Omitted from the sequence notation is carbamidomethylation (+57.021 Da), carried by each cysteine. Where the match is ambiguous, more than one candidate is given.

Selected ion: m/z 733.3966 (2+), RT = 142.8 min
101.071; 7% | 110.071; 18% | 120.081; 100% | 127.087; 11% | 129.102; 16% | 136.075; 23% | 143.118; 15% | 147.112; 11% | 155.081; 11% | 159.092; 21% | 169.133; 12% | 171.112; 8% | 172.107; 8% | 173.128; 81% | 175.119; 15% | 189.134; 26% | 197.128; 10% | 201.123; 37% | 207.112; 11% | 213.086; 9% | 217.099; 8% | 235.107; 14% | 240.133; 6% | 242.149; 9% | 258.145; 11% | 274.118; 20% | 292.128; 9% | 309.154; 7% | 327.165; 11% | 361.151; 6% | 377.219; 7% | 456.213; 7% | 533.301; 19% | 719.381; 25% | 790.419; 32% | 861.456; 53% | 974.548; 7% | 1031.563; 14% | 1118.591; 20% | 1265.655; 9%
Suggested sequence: SIFSGIAAWSSVAR[Methyl], probability 85%
PTMs: methylation on R14
Monoisotopic mass: 1464.7725 Da
Share of listed intensity explained: 77%
Bond coverage: 9 of 13
Taxon: Mus musculus
Residues whose order the peaks leave open: S1-I2, S10-A13
Fragment assignments: 120.081 immonium F | 143.118 GI-CO internal | 159.092 immonium W | 171.112 GI internal | 172.107 y1-NH3 | 173.128 a2 | 189.134 y1 | 201.123 b2 | 207.112 FS-CO internal | 217.099 FS-H2O internal | 235.107 FS internal | 240.133 SGI-H2O internal | 242.149 GIA internal | 258.145 SGI internal | 274.118 WS internal | 292.128 FSG internal | 361.151 WSS internal | 533.301 y5 | 719.381 y6 | 790.419 y7 | 861.456 y8 | 974.548 y9 | 1031.563 y10 | 1118.591 y11 | 1265.655 y12

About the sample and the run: Material from Mus musculus was analysed. Sample details: material: quadriceps muscle; genotype: CARM1 muscle knockout; extract: monomethyl arginine immunoaffinity enrichment. The digestion used trypsin. Acquisition details: instrument Q Exactive HF, fragmentation HCD.